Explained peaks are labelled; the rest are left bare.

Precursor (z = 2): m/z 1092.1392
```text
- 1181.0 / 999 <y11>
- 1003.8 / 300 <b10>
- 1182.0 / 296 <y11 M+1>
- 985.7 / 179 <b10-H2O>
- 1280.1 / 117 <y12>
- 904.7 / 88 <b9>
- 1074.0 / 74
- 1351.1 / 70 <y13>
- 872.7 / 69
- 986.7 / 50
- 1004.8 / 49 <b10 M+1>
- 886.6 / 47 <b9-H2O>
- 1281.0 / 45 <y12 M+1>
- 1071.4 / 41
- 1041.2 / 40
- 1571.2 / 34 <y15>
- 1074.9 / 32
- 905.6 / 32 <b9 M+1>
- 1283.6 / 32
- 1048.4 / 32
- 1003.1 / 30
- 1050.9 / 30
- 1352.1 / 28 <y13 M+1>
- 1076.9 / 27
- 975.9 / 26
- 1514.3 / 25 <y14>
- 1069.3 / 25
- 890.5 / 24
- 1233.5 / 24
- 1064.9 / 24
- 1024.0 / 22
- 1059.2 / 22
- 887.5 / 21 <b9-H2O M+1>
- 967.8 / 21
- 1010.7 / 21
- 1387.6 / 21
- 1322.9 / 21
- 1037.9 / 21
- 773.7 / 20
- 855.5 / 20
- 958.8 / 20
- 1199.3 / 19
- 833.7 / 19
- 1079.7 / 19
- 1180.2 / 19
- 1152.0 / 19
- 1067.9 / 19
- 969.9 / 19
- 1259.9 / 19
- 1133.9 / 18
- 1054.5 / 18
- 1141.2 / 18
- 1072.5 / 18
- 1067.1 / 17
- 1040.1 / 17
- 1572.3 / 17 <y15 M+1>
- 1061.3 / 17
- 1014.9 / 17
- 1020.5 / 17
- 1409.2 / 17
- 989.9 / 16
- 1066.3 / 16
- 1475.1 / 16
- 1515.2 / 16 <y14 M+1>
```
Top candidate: DALLSLGYAVPPSVLQILVSK - probable
Mods: none
Formula: C102H171N23O29
Mass error: +1.2 ppm
Explained intensity: 67%
Bonds covered: 5 of 20
Order taken from the database: D1-L6, P11-K21

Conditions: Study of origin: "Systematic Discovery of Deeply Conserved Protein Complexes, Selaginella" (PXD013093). This one is from Selaginella moellendorffii. Sample conditions: run type: fraction series; material: green tissue; extract: native protein extract, size exclusion chromatography; fraction: SEC fraction 23. Digestion protease: trypsin. Spectrometer: Orbitrap Fusion Lumos. Expect fragment mass errors of up to 0.5 m/z.